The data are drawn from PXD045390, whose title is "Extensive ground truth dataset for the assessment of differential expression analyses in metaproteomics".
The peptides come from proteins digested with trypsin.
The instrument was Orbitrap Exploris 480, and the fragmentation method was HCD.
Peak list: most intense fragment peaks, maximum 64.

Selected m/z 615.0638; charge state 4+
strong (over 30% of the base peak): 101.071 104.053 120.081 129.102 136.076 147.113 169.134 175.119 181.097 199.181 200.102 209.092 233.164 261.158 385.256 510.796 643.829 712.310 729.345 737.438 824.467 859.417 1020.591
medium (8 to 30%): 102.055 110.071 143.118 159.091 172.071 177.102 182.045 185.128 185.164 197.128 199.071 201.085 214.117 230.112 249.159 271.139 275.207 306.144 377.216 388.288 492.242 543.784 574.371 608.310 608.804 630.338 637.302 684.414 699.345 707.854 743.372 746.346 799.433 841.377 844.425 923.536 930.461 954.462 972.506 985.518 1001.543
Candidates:
1. MEDKLELLAQAETWDNGKPIR, 99%
PTMs: none
Elemental formula: C107H173N29O35S
Backbone bonds with an ion: 12 of 20
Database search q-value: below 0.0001
Neutral mass: 2456.226 Da
Fragment annotation:
imm(Q)	101.071
imm(E)	102.055
imm(M)	104.053
imm(W)	159.091
y1	175.119
int AQA	271.139
y3	385.256
y9^2+	543.784
y10^2+	608.310
y11^2+	643.829
y6	684.414
y12-17^2+	699.345
y12^2+	707.854
y13^2+	743.372
b6	746.346
y7	799.433
b7	859.417
b8	972.506
y8	985.518